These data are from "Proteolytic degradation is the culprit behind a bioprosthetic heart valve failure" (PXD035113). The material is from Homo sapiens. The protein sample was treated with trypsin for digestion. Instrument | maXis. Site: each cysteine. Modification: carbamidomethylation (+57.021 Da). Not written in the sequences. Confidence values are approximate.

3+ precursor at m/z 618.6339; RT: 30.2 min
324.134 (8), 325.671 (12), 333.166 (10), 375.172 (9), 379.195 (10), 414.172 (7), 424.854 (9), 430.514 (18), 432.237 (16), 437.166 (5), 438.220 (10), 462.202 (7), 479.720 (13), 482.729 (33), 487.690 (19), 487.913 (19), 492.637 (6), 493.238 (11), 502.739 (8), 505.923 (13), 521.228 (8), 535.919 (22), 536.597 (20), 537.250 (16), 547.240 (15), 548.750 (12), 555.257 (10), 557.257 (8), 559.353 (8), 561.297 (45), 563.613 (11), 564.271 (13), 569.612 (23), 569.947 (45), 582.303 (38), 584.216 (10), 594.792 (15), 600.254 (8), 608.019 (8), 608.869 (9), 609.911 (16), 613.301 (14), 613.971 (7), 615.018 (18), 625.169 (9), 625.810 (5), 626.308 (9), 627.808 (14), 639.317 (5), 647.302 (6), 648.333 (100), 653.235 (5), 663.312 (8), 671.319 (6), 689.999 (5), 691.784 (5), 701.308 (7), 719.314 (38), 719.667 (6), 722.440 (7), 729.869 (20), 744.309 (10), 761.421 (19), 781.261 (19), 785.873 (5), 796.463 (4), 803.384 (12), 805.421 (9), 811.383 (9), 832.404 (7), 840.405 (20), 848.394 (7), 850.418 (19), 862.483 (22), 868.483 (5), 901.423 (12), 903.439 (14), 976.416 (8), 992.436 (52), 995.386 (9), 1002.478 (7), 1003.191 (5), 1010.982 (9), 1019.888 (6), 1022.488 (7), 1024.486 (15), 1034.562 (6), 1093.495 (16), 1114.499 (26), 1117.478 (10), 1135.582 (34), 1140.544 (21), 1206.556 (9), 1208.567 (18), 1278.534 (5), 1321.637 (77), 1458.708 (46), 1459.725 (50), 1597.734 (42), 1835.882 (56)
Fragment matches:
y_4	561.297
y_5 +S	648.333
y_6 +L	761.421
y_8 +CT	1022.488
y_9 +I	1135.582
y_10²⁺ +D	625.810
y_11 +A	1321.637
y_12 +H	1458.708
y_13²⁺ +F	803.384
y_14³⁺ +T	569.612
b_6	719.314
b_7 +I	832.404
b_8 +C	992.436
b_9 +T	1093.495
b_9²⁺	547.240
b_10 +L	1206.556
b_11²⁺ +S	647.302
b_14²⁺ +EKE	840.405
y_8-H2O²⁺	502.739
b_6-H2O	701.308
internal-HAD	324.134
internal-ICT	375.172
internal-CTLS	462.202
y_14³⁺ iso1	569.947
Call: FTFHADICTLSEKER (0.99)
PTMs: only the fixed ones
Molecular formula: C81H124N22O26S
Calculated monoisotopic mass: 1852.8778 Da
Explained intensity: 38%
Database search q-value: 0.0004
From protein: Albumin (ALB, P02768)
Organism: Homo sapiens
Measured neutral mass: 1852.880 Da